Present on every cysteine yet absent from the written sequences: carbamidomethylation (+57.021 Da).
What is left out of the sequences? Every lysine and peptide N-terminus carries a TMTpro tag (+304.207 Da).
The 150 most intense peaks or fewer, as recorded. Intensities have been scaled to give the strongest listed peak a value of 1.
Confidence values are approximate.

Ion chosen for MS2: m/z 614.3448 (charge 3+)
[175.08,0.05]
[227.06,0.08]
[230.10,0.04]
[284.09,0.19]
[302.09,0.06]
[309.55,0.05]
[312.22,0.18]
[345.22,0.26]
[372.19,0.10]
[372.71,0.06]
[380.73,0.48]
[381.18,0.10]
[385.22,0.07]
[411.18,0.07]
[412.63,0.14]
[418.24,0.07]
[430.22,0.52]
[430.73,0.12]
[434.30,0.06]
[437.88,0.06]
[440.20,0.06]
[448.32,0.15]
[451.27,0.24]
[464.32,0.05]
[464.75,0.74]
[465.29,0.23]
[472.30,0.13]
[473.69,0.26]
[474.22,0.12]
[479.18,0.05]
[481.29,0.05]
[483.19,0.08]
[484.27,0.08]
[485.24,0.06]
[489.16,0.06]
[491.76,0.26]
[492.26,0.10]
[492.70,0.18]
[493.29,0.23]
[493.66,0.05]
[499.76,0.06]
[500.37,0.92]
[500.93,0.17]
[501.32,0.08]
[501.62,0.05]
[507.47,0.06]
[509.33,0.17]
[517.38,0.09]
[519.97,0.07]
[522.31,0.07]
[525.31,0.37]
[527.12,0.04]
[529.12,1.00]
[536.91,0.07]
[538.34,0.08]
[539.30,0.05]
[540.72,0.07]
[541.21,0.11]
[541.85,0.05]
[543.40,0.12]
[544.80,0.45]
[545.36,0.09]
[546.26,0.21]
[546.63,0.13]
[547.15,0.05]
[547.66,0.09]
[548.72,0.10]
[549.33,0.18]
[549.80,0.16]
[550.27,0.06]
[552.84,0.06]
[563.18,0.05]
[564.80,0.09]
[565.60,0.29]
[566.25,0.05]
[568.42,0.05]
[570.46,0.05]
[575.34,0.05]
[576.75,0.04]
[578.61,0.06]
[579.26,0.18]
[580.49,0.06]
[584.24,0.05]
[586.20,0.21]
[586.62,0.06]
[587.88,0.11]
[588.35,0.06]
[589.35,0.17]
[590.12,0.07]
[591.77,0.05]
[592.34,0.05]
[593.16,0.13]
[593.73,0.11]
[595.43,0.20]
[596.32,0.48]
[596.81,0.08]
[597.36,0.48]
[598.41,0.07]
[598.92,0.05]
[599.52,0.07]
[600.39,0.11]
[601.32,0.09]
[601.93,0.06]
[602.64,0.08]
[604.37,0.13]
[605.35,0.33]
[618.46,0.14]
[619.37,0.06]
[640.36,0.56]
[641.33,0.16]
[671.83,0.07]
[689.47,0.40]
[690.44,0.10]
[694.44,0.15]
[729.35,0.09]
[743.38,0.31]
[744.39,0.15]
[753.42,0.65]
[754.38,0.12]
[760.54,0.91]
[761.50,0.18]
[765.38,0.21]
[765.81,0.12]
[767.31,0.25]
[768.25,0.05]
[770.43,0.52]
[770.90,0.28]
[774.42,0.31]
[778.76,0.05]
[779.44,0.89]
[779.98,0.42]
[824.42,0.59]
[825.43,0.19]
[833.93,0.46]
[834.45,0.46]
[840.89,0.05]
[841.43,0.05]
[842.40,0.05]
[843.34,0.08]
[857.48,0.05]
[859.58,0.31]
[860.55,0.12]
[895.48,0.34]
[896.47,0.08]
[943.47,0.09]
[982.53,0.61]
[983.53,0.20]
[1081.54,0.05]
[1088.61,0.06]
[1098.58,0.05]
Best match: ELAAAVSAALDNVHR
Estimated confidence: 99%
Modifications: only the fixed ones
Formula: C73[13C]7H134N22[15N]2O25
Monoisotopic mass: 1840.0128 Da
Intensity explained: 38%
Bond coverage: 13 of 14
From protein: Putative two-component system sensor kinase (KY5_2104c, A0A291Q688)
Protein positions: 310-324
Precursor neutral mass: 1840.013 Da
Order taken from the database: L2-A3
Ions assigned: 175.08 y1, 312.22 y2, 411.18 y3, 525.31 y4, 640.36 y5, 753.42 y6, 824.42 y7, 895.48 y8, 448.32 y8^2, 982.53 y9, 491.76 y9^2, 1081.54 y10, 541.21 y10^2, 434.30 b1, 618.46 b3, 689.47 b4, 760.54 b5, 859.58 b6, 509.33 b8^2, 1088.61 b9, 544.80 b9^2, 765.38 b13^2, 833.93 b14^2, 600.39 b3-H2O, 464.75 b7-H2O^2, 500.37 b8-H2O^2, 619.37 b3 isotope, 641.33 y5 isotope, 690.44 b4 isotope, 754.38 y6 isotope, 761.50 b5 isotope, 825.43 y7 isotope, 860.55 b6 isotope, 896.47 y8 isotope, 983.53 y9 isotope

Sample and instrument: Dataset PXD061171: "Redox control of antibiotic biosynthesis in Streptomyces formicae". Organism of origin: Streptomyces formicae. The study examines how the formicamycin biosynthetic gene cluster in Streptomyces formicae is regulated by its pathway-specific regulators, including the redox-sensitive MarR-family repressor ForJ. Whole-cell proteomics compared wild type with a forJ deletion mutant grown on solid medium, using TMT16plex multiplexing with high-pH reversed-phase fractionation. The sample: material: whole-cell biomass; medium: SFM agar; time: 5 days growth. Digestion was done with trypsin. Instrument: Orbitrap Eclipse (fragmentation by CID). The fragment scans are low resolution (about ±0.5 m/z).